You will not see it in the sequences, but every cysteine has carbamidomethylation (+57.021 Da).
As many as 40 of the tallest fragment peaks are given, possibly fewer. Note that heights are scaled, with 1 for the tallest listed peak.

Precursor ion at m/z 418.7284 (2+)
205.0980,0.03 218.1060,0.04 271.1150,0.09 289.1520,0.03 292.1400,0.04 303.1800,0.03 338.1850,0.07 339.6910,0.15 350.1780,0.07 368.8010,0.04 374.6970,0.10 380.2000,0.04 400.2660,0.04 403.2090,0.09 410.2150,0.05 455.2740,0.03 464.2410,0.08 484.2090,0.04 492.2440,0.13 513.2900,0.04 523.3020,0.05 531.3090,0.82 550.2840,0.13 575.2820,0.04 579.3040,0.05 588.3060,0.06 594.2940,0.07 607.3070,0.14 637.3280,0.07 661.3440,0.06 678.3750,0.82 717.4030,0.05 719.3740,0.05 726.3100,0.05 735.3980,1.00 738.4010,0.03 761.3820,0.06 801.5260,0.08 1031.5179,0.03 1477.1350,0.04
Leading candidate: TGFMRPK
Estimated probability: 99%
Monoisotopic mass: 835.4374 Da
Precursor error: +5.7 ppm
Share of listed intensity explained: 60%
Observed mass: 835.442 Da
Marked peaks:
mz,ion
205.10,internal-GF
339.69,y5++
400.27,y3
410.22,prec-NH3++
531.31,y4
661.34,y5-NH3
678.38,y5
735.40,y6

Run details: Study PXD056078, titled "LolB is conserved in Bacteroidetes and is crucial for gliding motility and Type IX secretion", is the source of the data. Organism(s): Flavobacterium johnsoniae. Peptides were generated by digestion with trypsin. Mass spectrometer used: timsTOF Pro.